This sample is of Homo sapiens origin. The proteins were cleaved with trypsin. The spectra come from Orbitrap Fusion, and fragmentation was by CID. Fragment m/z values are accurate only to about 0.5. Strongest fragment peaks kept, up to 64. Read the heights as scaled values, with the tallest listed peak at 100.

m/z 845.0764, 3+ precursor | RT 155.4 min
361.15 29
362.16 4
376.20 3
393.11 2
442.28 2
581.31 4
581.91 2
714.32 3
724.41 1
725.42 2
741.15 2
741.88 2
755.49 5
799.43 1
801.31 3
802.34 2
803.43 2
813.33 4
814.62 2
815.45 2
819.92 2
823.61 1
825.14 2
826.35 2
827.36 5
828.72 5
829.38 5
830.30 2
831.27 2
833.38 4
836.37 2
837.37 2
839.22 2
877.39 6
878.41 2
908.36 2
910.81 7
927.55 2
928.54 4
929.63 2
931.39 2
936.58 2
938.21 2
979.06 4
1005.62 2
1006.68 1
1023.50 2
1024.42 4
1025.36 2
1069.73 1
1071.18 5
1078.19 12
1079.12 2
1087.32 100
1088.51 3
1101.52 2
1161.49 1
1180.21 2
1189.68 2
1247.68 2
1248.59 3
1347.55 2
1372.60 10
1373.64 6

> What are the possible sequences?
{"[TMT6plex]-YPFSIVSYADHFYHTDWR": 0.99}

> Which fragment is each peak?
361.15 = y2 | 714.32 = y5 | 877.39 = y6 | 1024.42 = y7 | 581.31 = y8(2+) | 1347.55 = y10 | 1071.18 = y17(2+) | 393.11 = b1 | 936.58 = b6 | 1023.50 = b7 | 1372.60 = b10 | 755.49 = b11(2+) | 979.06 = b14(2+) | 1087.32 = b16(2+) | 1180.21 = b17(2+) | 819.92 = b12-H2O(2+) | 1078.19 = b16-H2O(2+) | 362.16 = y2 13C | 878.41 = y6 13C | 1025.36 = y7 13C | 1373.64 = b10 13C

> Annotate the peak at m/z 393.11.
The peak at m/z 393.11 is assigned to b1, which represents the first residue (Y), charge 1+.

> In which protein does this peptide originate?
Nidogen-2 (NID2, Q14112), residues 1317 to 1334.

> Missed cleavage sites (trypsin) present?
Zero.